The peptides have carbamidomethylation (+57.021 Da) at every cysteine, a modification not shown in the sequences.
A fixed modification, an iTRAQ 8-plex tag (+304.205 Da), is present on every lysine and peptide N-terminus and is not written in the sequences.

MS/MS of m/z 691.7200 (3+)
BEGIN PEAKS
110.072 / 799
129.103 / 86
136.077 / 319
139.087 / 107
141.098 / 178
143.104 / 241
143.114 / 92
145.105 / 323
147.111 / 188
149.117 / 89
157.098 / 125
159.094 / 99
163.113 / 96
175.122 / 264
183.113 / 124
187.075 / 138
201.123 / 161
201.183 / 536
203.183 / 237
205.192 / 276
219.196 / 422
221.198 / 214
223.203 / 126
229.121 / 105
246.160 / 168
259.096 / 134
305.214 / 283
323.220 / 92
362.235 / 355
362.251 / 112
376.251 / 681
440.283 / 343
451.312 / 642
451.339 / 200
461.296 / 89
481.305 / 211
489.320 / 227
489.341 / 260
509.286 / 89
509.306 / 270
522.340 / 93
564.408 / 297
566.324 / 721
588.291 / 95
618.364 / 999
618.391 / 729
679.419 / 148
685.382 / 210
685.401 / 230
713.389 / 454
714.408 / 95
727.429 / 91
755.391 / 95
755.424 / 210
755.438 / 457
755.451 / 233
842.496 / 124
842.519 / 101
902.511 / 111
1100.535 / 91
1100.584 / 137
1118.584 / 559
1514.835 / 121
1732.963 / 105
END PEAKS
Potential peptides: {"ALEHFTDLYDIK": "confident, 99%"}
Elemental formula: C82[13C]14H149N21[15N]2O27
Theoretical neutral mass: 2072.1404 Da
Share of listed intensity explained: 31%
Bond coverage: 9 of 11
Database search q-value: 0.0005
From protein: Clathrin heavy chain (CLTC, A0ABI7Z5T9)
Order not shown by the fragments: E3-H4, T6-D7
Peak annotations: 451.31 (y1); 564.41 (y2); 679.42 (y3); 842.50 (y4); 376.25 (b1); 489.34 (b2); 755.44 (b4); 902.51 (b5); 1118.58 (b7); 755.39 (b10++); 1100.58 (b7-H2O); 110.07 (imm(H)); 136.08 (imm(Y)); 305.21 (intact tag)

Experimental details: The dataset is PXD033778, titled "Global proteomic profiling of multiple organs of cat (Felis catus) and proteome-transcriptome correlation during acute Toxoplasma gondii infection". The sample originates from Felis catus. Sample conditions: time: 7 days post-infection. Protein digestion was performed with trypsin. Acquisition was done on TripleTOF 5600.